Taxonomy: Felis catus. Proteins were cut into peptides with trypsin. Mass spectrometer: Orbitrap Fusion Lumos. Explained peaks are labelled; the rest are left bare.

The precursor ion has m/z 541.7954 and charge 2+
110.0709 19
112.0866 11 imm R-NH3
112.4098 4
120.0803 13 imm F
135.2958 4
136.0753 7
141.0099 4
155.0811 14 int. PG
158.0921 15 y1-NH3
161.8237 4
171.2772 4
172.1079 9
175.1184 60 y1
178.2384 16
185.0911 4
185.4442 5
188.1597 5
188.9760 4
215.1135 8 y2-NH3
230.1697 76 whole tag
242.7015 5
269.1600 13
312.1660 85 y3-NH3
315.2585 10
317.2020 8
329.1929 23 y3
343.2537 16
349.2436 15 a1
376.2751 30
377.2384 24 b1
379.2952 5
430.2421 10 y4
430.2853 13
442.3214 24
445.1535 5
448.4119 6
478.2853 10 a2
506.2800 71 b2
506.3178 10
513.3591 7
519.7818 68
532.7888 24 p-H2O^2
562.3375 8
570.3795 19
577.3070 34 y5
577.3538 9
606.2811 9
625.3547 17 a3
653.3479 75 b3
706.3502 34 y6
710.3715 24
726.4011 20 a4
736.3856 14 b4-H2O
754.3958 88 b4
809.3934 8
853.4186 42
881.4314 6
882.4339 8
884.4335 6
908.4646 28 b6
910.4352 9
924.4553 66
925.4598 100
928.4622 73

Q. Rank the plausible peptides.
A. [TMT6plex]-FEFTPGR
Probability: 98%